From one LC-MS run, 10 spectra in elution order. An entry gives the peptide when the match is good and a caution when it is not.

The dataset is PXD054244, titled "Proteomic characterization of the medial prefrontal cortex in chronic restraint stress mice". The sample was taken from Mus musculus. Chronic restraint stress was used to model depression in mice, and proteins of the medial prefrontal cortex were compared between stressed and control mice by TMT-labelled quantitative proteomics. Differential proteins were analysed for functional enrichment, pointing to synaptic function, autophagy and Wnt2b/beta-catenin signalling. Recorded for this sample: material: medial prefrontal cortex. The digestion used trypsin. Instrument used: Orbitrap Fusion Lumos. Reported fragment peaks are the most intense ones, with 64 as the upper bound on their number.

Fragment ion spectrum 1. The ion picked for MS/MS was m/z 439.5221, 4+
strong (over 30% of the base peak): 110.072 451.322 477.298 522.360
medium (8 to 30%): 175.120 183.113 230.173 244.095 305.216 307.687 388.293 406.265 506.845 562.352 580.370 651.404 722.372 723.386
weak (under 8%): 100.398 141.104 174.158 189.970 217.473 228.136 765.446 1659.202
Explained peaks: y1 = 451.322; y2 = 580.370; y3^2 = 506.845; b1 = 406.265; b2 = 477.298; b3^2 = 307.687; y2-H2O = 562.352; imm H = 110.072; tag ion = 305.216
Proposed peptides:
- (tmtpro)-TAHEK(tmtpro)EK(tmtpro) (95%)
PTMs: a TMTpro tag on the N-terminus, a TMTpro tag on K5 and a TMTpro tag on K7
Bonds covered: 6 of 6
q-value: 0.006

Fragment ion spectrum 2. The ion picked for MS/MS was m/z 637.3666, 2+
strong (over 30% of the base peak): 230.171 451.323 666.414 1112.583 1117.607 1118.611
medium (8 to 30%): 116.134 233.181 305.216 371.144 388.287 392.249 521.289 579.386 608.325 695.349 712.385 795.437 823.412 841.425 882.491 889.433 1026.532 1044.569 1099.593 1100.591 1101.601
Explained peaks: y1 = 451.323; y3 = 579.386; y4 = 666.414; y6 = 882.491; b1 = 392.249; b3 = 608.325; b6 = 823.412; tag ion = 305.216
Proposed peptides:
- (tmtpro)-SDTSAGK(tmtpro) (65%)

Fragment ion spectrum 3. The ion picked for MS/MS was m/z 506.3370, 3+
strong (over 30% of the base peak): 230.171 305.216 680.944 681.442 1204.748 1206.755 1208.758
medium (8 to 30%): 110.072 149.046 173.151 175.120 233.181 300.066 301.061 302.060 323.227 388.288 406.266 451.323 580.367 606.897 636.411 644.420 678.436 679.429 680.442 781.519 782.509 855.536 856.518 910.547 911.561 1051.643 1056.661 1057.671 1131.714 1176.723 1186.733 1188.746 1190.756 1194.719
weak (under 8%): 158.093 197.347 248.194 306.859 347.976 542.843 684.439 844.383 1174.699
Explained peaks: no assignments
Proposed peptides: unidentified

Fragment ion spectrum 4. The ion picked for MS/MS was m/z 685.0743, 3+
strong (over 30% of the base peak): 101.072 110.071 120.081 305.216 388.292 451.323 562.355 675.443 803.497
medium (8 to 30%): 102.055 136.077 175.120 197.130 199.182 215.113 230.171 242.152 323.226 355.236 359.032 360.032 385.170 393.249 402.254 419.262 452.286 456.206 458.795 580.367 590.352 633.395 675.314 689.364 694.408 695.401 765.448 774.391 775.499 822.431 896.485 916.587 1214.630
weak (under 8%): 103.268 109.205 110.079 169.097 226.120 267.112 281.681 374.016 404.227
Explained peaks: no assignments
Proposed peptides: no peptide assigned

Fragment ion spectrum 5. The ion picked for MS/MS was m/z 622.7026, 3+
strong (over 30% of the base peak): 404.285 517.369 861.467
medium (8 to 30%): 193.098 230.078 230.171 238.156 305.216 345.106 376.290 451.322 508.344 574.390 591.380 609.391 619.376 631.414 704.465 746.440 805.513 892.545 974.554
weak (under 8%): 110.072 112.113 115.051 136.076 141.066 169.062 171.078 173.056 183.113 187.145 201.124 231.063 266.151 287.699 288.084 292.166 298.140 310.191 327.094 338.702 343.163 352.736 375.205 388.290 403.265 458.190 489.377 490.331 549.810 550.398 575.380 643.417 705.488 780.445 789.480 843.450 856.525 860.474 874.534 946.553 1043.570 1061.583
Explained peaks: no assignments
Proposed peptides: not identified

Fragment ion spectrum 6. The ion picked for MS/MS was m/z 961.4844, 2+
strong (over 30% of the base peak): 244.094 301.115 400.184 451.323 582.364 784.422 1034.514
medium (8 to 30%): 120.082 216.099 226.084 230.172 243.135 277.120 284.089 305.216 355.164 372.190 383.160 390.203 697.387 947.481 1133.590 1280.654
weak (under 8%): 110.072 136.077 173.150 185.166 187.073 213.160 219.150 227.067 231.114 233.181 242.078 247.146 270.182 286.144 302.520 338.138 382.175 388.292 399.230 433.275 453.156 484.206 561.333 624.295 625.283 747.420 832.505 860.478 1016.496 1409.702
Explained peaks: no assignments
Proposed peptides: no peptide assigned

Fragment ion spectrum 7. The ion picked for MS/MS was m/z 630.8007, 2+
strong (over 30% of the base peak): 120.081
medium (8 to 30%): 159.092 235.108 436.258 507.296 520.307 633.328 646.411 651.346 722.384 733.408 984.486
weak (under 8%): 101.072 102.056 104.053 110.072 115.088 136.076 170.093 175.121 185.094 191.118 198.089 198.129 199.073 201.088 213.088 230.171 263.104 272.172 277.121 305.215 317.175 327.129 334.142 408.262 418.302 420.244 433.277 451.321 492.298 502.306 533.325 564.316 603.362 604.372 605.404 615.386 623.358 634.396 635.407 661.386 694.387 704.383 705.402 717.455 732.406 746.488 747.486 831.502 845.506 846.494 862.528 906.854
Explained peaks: no assignments
Proposed peptides: none found

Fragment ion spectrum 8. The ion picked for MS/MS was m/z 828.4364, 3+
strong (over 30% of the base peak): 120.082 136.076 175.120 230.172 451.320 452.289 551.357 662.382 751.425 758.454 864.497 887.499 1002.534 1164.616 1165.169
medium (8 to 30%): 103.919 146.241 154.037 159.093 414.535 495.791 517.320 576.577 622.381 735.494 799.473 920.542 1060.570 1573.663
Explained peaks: no assignments
Proposed peptides: no confident match

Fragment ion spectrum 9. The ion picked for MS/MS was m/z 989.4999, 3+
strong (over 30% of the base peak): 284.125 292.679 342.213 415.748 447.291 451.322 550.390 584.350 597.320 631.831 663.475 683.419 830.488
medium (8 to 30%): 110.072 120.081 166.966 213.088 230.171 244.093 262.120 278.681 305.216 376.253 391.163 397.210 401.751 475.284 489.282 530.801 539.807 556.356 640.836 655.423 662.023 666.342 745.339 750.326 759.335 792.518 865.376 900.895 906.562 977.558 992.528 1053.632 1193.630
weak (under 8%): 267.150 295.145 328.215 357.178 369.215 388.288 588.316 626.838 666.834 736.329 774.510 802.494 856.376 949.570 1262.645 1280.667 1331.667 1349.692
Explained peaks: no assignments
Proposed peptides: unidentified

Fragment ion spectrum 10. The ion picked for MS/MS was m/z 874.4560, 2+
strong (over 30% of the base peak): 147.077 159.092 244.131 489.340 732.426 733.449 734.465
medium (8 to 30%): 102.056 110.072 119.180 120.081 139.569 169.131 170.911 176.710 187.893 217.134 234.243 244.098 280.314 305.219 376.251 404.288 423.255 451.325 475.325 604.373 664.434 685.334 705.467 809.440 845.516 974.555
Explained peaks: no assignments
Proposed peptides: no reliable match